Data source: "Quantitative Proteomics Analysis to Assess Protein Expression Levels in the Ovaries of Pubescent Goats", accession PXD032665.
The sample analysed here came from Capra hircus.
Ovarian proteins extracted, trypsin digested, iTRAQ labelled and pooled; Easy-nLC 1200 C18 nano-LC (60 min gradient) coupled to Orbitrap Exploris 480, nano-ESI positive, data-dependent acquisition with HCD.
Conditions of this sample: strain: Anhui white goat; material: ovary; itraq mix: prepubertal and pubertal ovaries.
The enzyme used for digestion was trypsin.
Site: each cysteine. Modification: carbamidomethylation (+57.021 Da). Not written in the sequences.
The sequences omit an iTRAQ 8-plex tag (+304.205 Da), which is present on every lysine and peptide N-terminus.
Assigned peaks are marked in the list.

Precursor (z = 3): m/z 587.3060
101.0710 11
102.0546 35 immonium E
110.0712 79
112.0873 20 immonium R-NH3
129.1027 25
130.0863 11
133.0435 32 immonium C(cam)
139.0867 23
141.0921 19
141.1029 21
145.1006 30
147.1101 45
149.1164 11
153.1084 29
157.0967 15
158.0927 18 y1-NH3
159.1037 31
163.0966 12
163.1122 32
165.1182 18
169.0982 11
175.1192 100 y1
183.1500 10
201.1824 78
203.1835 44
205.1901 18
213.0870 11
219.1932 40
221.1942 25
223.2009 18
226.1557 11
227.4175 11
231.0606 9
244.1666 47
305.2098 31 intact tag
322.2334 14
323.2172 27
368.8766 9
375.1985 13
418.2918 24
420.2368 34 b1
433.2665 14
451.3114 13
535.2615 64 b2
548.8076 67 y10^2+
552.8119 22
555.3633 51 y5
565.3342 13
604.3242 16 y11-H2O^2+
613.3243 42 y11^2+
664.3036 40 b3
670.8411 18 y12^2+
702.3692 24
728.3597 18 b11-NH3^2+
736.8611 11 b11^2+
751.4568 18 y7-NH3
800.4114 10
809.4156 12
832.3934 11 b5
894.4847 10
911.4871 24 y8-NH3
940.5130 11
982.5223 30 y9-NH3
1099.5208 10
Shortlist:
1. DDEPACGRPLGIR (99%)
Molecular formula: C66[13C]7H122N23[15N]O24S | Calculated mass: 1758.8990 Da | Error: -1.6 ppm | Matched intensity: 41% | Bonds covered: 7 of 12